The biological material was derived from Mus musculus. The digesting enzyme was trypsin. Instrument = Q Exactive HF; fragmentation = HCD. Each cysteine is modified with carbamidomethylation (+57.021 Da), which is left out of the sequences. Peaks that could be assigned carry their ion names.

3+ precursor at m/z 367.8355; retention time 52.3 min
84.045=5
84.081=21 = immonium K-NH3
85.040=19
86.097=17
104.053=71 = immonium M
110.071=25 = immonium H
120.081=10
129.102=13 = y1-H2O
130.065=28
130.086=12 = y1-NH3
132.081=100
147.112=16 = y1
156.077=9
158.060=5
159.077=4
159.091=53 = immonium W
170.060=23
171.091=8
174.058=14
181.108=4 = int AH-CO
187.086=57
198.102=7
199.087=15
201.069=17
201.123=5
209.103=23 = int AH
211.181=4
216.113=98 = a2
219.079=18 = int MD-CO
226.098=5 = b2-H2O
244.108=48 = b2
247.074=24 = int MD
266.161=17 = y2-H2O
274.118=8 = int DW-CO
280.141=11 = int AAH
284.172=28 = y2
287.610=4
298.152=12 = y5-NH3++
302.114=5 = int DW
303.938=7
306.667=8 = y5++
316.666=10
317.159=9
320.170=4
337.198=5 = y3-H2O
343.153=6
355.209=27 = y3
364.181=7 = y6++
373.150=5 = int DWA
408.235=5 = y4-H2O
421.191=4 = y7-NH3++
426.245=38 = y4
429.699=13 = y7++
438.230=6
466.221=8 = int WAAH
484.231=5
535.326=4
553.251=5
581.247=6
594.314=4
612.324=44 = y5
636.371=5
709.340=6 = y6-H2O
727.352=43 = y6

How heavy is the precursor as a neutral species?
First m/z − 1.00728, then × 3: 1100.485 Da.

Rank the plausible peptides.
GWMDWAAHK
Estimated probability: 99%

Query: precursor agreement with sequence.
The calculated m/z comes out at 367.8360, for an error of -1.4 ppm.

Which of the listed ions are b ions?
b2.